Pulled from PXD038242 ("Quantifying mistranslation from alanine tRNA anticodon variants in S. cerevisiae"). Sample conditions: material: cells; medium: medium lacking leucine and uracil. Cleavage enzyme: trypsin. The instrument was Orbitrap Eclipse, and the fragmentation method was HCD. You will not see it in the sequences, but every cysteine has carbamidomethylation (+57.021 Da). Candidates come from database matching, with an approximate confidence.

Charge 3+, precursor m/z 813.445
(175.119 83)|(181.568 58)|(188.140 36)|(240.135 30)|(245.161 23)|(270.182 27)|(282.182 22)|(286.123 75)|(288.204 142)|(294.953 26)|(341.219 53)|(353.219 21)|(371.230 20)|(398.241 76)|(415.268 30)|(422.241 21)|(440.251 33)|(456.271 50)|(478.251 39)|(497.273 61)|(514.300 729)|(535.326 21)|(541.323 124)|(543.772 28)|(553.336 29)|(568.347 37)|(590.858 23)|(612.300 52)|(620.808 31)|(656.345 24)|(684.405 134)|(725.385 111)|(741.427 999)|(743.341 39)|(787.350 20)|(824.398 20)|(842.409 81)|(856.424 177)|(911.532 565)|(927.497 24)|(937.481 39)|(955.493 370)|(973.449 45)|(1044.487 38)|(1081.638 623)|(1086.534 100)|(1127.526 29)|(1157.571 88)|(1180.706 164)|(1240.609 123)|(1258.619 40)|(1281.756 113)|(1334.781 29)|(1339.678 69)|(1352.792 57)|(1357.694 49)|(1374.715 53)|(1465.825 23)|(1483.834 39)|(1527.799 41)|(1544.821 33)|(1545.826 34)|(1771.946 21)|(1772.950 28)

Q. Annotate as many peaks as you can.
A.
- 175.119: y1+
- 240.135: internal PAA
- 270.182: internal VK(ac)
- 282.182: b3+
- 288.204: y2+
- 341.219: internal K(ac)K(ac)
- 353.219: b4+
- 371.230: internal TVK(ac)
- 398.241: internal K(ac)K(ac)G
- 422.241: b5-H2O+
- 440.251: b5+
- 456.271: y7++
- 497.273: y4-NH3+
- 514.300: y4+
- 535.326: b6-H2O+
- 541.323: y8++
- 553.336: b6+
- 568.347: internal K(ac)K(ac)GK(ac)
- 590.858: y9++
- 684.405: y5+
- 725.385: b8+
- 741.427: y6+
- 856.424: b9+
- 911.532: y7+
- 927.497: a10+
- 937.481: b10-H2O+
- 955.493: b10+
- 1081.638: y8+
- 1086.534: b11+
- 1157.571: b12+
- 1180.706: y9+
- 1240.609: b13-H2O+
- 1258.619: b13+
- 1281.756: y10+
- 1334.781: y11-H2O+
- 1339.678: b14-H2O+
- 1352.792: y11+
- 1357.694: b14+
- 1465.825: y12-H2O+
- 1483.834: y12+
- 1527.799: b15+

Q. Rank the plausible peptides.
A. LPAASLGDMVMATVK(ac)K(ac)GK(ac)PELR (90%)

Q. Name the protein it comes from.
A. Large ribosomal subunit protein uL14A (RPL23A, P0CX41), residues 49 to 70.

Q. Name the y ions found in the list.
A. y1, y2, y4, y5, y6, y7, y8, y9, y10, y11 and y12.

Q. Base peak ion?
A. m/z 741.427 is due to y6+, that is, the last 6 residues (GKPELR), charge 1+.

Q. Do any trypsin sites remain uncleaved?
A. None were missed.